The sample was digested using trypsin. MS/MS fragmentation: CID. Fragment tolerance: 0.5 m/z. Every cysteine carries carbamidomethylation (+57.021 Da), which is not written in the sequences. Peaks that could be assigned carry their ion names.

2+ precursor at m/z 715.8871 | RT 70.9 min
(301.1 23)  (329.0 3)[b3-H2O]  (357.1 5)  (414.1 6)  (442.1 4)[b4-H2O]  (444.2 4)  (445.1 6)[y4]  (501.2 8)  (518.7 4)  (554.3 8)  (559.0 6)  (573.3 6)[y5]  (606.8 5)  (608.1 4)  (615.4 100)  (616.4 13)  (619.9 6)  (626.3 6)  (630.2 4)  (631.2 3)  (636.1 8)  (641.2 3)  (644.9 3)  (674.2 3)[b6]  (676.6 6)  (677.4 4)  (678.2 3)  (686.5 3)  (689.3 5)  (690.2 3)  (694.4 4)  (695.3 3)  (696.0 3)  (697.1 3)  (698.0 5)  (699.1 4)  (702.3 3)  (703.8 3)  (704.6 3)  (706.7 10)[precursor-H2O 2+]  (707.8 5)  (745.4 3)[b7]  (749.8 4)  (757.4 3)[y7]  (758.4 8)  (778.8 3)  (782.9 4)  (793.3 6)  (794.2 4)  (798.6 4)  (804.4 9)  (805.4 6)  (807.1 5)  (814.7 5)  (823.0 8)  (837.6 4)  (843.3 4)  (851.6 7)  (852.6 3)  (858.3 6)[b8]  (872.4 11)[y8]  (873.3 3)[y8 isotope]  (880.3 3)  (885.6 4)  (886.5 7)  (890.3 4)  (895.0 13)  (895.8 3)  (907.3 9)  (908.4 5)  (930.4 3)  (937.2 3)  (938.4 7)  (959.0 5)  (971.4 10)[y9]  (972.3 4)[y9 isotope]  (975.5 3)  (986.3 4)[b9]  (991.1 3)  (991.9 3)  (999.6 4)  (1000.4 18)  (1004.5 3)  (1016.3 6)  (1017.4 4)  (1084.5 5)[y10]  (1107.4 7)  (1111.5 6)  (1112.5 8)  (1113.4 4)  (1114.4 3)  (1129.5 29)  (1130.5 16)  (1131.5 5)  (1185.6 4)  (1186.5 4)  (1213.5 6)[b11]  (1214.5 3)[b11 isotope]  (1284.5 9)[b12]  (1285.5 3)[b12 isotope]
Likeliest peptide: NMTLVDAIQQVAK 90%
Mods: none; Mass error: -0.2 ppm; Share of listed intensity explained: 15%; Bond coverage: 9 of 12; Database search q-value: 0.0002; Precursor neutral mass: 1429.760 Da